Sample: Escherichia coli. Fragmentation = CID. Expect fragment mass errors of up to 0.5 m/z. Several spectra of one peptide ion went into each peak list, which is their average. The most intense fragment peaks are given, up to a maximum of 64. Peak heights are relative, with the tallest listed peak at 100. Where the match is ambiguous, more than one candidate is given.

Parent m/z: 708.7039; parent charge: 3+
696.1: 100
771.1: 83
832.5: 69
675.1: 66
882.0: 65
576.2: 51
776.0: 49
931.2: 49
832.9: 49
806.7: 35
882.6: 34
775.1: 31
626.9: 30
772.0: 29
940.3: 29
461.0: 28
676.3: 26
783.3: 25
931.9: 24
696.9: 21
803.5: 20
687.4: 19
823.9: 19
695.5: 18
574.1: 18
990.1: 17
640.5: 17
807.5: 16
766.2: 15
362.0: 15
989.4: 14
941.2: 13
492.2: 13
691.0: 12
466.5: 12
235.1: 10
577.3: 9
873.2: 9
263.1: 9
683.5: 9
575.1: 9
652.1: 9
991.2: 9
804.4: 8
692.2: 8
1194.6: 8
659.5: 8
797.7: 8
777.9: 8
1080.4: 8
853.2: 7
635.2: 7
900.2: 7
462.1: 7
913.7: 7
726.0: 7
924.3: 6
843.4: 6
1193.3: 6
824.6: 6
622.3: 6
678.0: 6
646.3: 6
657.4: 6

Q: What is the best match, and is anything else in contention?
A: DFVVLTGNAYLQQVDSNIK, confident

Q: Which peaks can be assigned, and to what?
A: 576.2 is y5; 931.2 is y8 +QQV; 776.0 is y14^2; 882.0 is y16^2 +VL; 931.9 is y17^2 +V; 362.0 is b3 +DFV; 574.1 is b5 +VL; 1080.4 is b10; 1193.3 is b11 +L; 775.1 is b14^2 +QQV; 989.4 is b18^2; 900.2 is b9-NH3; 652.1 is b12-H2O^2; 461.0 is y4 or b4; 675.1 is y6 or b6; 832.5 is y15^2 or b15^2; 575.1 is b5 13C; 577.3 is y5 13C